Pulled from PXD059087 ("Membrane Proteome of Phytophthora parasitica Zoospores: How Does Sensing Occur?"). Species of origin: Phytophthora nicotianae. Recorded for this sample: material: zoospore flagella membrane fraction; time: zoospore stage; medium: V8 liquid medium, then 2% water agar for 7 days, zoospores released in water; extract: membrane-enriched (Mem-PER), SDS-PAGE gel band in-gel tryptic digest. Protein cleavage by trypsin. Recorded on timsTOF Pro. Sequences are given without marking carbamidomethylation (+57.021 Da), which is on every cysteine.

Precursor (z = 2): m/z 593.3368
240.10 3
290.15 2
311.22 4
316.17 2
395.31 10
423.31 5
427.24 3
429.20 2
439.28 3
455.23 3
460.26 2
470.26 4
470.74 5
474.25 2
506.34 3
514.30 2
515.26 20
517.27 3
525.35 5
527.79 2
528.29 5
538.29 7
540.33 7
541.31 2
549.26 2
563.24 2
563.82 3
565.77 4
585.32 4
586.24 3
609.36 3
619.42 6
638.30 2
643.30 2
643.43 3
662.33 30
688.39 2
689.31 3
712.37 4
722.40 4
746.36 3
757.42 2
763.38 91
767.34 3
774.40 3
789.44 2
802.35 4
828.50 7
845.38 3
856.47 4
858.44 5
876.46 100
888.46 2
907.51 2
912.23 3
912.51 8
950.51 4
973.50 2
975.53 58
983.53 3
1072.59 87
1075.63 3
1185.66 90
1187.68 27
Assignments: 290.15 -> y2 +DR; 515.26 -> y4 +PQ; 662.33 -> y5 +F; 763.38 -> y6 +T; 876.46 -> y7 +I; 975.53 -> y8 +V; 1072.59 -> y9 +P; 527.79 -> y9-H2O²⁺; 506.34 -> b5-H2O
Likeliest peptide: LPVITFPQDR
Match confidence: very strong
Chemical formula: C55H88N14O15
Calculated monoisotopic mass: 1184.6554 Da
Explained intensity: 56%
Residues whose order the peaks leave open: P7-Q8, D9-R10